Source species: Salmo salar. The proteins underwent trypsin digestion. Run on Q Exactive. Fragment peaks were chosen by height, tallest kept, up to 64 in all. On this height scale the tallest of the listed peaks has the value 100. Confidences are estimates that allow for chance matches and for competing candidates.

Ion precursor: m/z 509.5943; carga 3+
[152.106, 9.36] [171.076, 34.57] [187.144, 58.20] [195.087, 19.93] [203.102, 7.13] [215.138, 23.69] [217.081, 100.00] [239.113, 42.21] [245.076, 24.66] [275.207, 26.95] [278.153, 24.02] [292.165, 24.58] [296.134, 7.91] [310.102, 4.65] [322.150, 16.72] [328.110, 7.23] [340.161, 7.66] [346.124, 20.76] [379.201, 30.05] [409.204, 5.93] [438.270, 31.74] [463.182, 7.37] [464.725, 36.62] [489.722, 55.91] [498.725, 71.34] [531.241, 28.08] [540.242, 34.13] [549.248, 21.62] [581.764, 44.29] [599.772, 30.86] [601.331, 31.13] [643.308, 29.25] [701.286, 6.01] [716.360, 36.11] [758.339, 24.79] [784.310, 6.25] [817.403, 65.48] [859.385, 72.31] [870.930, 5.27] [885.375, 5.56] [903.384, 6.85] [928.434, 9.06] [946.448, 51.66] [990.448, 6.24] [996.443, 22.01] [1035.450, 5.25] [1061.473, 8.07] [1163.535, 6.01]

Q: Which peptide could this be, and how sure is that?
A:
#1 SKLTTHTDTYTMK (90%)

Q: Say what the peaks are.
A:
278.153 y2
322.150 internal-TTH-H2O
340.161 internal-TTH
379.201 y3
489.722 y8-H2O++
498.725 y8++
540.242 y9-H2O++
549.248 y9++
599.772 y10++
643.308 y5
758.339 y6
859.385 y7
996.443 y8